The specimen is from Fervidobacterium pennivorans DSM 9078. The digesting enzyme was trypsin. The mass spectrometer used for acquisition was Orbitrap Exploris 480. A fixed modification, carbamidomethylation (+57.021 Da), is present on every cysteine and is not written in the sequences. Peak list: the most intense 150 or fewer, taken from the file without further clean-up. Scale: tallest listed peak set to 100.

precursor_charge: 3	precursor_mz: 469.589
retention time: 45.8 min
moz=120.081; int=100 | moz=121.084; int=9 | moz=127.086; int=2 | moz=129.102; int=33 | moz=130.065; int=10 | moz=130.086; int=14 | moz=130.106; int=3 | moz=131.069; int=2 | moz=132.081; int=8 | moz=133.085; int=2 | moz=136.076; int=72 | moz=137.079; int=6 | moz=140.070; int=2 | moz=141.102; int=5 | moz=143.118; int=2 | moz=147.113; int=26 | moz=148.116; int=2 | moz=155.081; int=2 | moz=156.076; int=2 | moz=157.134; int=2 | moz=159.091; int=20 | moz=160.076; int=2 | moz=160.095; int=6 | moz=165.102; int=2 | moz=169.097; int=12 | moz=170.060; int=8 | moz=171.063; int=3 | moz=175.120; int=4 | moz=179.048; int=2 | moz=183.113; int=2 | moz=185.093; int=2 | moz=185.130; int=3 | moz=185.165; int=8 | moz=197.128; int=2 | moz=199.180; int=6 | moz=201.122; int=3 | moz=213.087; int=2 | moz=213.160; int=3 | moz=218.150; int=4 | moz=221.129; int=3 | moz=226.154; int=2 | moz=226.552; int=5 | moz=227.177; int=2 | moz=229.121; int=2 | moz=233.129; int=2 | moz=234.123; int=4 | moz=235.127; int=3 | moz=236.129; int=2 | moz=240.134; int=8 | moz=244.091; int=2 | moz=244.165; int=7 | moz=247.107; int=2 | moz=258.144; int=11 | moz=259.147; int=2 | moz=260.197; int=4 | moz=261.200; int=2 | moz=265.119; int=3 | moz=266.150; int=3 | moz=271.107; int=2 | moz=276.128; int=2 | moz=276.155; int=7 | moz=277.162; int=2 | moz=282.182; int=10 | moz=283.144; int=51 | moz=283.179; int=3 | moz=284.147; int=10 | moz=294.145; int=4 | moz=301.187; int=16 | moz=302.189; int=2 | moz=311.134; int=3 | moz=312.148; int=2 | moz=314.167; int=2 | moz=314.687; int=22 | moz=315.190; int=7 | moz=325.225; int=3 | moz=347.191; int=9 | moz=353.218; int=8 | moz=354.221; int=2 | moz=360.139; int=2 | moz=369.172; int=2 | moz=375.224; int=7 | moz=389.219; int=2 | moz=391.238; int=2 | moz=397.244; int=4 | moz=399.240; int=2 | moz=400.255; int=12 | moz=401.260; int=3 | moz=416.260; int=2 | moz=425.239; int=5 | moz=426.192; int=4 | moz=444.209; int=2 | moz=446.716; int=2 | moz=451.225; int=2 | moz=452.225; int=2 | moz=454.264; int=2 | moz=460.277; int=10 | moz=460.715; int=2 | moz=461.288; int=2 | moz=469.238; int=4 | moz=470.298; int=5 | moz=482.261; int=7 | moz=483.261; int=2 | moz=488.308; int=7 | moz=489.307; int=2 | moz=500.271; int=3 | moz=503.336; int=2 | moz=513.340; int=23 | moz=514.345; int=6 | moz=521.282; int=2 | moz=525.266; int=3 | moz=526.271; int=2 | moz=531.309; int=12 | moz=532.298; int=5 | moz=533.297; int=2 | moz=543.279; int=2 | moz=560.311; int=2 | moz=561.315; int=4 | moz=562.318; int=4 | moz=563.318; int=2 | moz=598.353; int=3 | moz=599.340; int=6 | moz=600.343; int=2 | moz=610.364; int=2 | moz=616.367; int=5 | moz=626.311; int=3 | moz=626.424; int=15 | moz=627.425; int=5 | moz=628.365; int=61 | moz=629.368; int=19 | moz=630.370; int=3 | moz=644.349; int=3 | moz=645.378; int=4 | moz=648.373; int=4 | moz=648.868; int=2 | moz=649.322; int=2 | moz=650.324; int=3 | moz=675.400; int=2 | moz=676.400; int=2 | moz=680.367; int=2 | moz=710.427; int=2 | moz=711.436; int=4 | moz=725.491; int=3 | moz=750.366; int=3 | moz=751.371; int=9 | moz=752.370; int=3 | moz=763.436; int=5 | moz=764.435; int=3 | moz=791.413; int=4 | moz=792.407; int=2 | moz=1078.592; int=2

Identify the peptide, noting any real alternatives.
EKADVTFQIVEK (high, 99%)

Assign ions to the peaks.
147.11 (y1), 276.16 (y2), 375.22 (y3), 488.31 (y4), 616.37 (y5), 763.44 (y6), 258.14 (b2), 444.21 (b4), 543.28 (b5), 129.10 (y1-18), 130.09 (y1-17), 470.30 (y4-18), 598.35 (y5-18), 599.34 (y5-17), 240.13 (b2-18), 525.27 (b5-18), 626.31 (b6-18), 451.23 (b8-18^2), 301.19 (a3), 389.22 (int FQI), 120.08 (imm. F), 121.08 (imm. F+i), 130.11 (y1-18+i), 148.12 (y1+i), 259.15 (b2+i), 302.19 (a3+i), 489.31 (y4+i), 526.27 (b5-18+i), 600.34 (y5-17+i), 764.44 (y6+i)